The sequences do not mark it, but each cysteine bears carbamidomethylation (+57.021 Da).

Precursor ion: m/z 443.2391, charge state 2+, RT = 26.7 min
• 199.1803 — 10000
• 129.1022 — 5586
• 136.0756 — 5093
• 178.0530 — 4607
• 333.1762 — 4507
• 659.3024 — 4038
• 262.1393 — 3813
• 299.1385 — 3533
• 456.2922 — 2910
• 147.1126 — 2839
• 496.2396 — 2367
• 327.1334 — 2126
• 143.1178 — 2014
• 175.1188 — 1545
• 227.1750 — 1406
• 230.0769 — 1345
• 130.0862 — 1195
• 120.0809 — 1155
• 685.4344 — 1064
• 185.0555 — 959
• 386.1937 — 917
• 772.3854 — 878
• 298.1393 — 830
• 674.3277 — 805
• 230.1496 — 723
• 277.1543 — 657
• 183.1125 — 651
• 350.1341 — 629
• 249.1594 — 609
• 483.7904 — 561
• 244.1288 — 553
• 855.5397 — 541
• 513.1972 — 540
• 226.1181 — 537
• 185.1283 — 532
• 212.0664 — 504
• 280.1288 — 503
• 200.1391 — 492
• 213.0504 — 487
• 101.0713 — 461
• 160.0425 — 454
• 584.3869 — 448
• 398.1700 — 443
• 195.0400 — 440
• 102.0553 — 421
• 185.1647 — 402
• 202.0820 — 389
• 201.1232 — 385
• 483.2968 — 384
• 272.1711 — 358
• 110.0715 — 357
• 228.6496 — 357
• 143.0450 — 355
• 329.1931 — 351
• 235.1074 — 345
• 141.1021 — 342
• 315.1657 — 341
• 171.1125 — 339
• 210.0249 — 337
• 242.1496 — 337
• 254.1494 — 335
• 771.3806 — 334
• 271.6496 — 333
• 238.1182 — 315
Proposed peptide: LIYYADK
Confidence: confident, 99%
Chemical formula: C43H64N8O12; Mass error: -0.8 ppm; Share of listed intensity explained: 62%; Observed mass: 884.464 Da; Stretches of unproven order: none
Fragment assignments:
• 199.1803 — 10000 <a2>
• 129.1022 — 5586 <y1-H2O>
• 136.0756 — 5093 <imm Y>
• 178.0530 — 4607 <unassigned>
• 333.1762 — 4507 <y3>
• 659.3024 — 4038 <y5>
• 262.1393 — 3813 <y2>
• 299.1385 — 3533 <int(YY-CO)>
• 456.2922 — 2910 <unassigned>
• 147.1126 — 2839 <y1>
• 496.2396 — 2367 <y4>
• 327.1334 — 2126 <int(YY)>
• 143.1178 — 2014 <unassigned>
• 175.1188 — 1545 <unassigned>
• 227.1750 — 1406 <b2>
• 230.0769 — 1345 <unassigned>
• 130.0862 — 1195 <y1-NH3>
• 120.0809 — 1155 <unassigned>
• 685.4344 — 1064 <unassigned>
• 185.0555 — 959 <unassigned>
• 386.1937 — 917 <unassigned>
• 772.3854 — 878 <y6>
• 298.1393 — 830 <unassigned>
• 674.3277 — 805 <unassigned>
• 230.1496 — 723 <unassigned>
• 277.1543 — 657 <int(IY)>
• 183.1125 — 651 <unassigned>
• 350.1341 — 629 <int(YAD)>
• 249.1594 — 609 <int(IY-CO)>
• 483.7904 — 561 <unassigned>
• 244.1288 — 553 <y2-H2O>
• 855.5397 — 541 <unassigned>
• 513.1972 — 540 <int(YYAD)>
• 226.1181 — 537 <unassigned>
• 185.1283 — 532 <unassigned>
• 212.0664 — 504 <unassigned>
• 280.1288 — 503 <unassigned>
• 200.1391 — 492 <unassigned>
• 213.0504 — 487 <unassigned>
• 101.0713 — 461 <unassigned>
• 160.0425 — 454 <unassigned>
• 584.3869 — 448 <unassigned>
• 398.1700 — 443 <int(YYA)>
• 195.0400 — 440 <unassigned>
• 102.0553 — 421 <unassigned>
• 185.1647 — 402 <unassigned>
• 202.0820 — 389 <unassigned>
• 201.1232 — 385 <unassigned>
• 483.2968 — 384 <unassigned>
• 272.1711 — 358 <unassigned>
• 110.0715 — 357 <unassigned>
• 228.6496 — 357 <unassigned>
• 143.0450 — 355 <unassigned>
• 329.1931 — 351 <unassigned>
• 235.1074 — 345 <int(YA)>
• 141.1021 — 342 <unassigned>
• 315.1657 — 341 <y3-H2O>
• 171.1125 — 339 <unassigned>
• 210.0249 — 337 <unassigned>
• 242.1496 — 337 <unassigned>
• 254.1494 — 335 <unassigned>
• 771.3806 — 334 <unassigned>
• 271.6496 — 333 <unassigned>
• 238.1182 — 315 <unassigned>

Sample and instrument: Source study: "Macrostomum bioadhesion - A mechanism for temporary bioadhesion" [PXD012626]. Species of origin: Macrostomum lignano. Conditions of this sample: strain: DV1; material: adhesive footprints. Digested with trypsin. For these measurements the instrument was Q Exactive and fragmentation was done by HCD.